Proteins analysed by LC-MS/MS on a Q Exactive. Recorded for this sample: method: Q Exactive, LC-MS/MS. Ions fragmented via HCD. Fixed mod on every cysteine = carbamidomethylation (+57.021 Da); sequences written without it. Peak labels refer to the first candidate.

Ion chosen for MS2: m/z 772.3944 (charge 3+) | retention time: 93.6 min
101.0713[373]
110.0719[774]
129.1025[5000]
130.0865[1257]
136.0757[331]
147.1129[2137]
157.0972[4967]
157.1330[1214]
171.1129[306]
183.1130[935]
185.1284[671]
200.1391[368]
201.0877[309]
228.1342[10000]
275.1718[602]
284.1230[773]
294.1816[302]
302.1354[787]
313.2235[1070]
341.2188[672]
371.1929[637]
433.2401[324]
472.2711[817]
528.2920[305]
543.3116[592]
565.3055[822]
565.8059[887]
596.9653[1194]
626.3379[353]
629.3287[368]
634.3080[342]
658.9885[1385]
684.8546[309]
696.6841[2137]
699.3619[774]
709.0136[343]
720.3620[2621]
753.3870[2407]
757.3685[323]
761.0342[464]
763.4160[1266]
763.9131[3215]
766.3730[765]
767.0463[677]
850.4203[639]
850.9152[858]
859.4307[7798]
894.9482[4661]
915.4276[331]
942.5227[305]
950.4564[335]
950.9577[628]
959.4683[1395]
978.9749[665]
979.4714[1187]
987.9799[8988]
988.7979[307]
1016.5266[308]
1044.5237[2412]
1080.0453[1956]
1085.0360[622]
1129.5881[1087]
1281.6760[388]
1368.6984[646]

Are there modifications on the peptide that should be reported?
No modifications to list.

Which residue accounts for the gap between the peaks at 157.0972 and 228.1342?
Subtraction gives 71.0370, which matches the residue mass of alanine (A) (71.0371).

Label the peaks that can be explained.
| m/z | ion |
|---|---|
| 147.1129 | y1 +K |
| 275.1718 | y2 +Q |
| 433.2401 | y4 +SA |
| 1281.6760 | y11 |
| 684.8546 | y12^2+ +S |
| 753.3870 | y13^2+ +H |
| 859.4307 | y15^2+ +PD |
| 894.9482 | y16^2+ +A |
| 959.4683 | y17^2+ +E |
| 987.9799 | y18^2+ +G |
| 1044.5237 | y19^2+ +L |
| 696.6841 | y19^3+ |
| 1080.0453 | y20^2+ +A |
| 720.3620 | y20^3+ |
| 157.0972 | b2 +GV |
| 228.1342 | b3 +A |
| 341.2188 | b4 +L |
| 1085.0360 | b21^2+ |
| 130.0865 | y1-NH3 |
| 850.4203 | y15-H2O^2+ |
| 850.9152 | y15-NH3^2+ |
| 950.4564 | y17-H2O^2+ |
| 950.9577 | y17-NH3^2+ |
| 978.9749 | y18-H2O^2+ |
| 979.4714 | y18-NH3^2+ |
| 129.1025 | a2 |
| 200.1391 | a3 |
| 313.2235 | a4 |
| 157.1330 | int(AL-CO) |
| 171.1129 | int(VA) |
| 185.1284 | int(AL) |
| 201.0877 | int(EA) |
| 284.1230 | int(APD) |
| 371.1929 | int(ALGE) |
| 101.0713 | Q immonium |
| 110.0719 | H immonium |
| 136.0757 | Y immonium |

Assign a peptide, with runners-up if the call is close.
1) GVALGEAPDHSYESLRVTSAQK, very high